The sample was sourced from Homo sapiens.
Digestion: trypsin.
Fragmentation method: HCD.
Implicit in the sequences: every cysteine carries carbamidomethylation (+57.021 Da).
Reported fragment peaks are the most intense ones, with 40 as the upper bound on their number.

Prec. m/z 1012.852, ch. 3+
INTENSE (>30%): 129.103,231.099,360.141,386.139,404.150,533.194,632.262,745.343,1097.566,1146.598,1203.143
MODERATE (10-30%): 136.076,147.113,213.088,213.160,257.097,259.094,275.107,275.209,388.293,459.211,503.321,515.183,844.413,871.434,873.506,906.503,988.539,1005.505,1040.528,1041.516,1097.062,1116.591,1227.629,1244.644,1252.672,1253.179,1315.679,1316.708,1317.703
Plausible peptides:
1) (ac)-MTEEVIVIAKWDYTAQQDQELDIKK | 0.99
Mods: acetylation on the N-terminus
Calculated monoisotopic mass: 3035.5162 Da
Explained intensity: 91%
Bonds covered: 16 of 24
Protein match: Cytoplasmic protein NCK2 (NCK2, O43639)
Protein positions: 1-25
Organism: Homo sapiens
Observed mass: 3035.534 Da
Fragment ions: {"y1-H2O+": 129.103, "Y immonium": 136.076, "y1+": 147.113, "int TE-H2O": 213.088, "int VI": 213.160, "int TE": 231.099, "b2-H2O+": 257.097, "int EE": 259.094, "b2+": 275.107, "y2+": 275.209, "int TEE": 360.141, "b3-H2O+": 386.139, "y3+": 388.293, "b3+": 404.150, "int TEEV": 459.211, "y4+": 503.321, "b4-H2O+": 515.183, "b4+": 533.194, "b5+": 632.262, "b6+": 745.343, "b7+": 844.413, "y7+": 873.506, "y8+": 988.539, "y17++": 1040.528, "y18++": 1097.062, "y18++ isotope": 1097.566, "y9+": 1116.591, "y19++": 1146.598, "y20++": 1203.143, "y10-NH3+": 1227.629, "y10+": 1244.644, "y21++": 1252.672, "y21++ isotope": 1253.179, "y11+": 1315.679}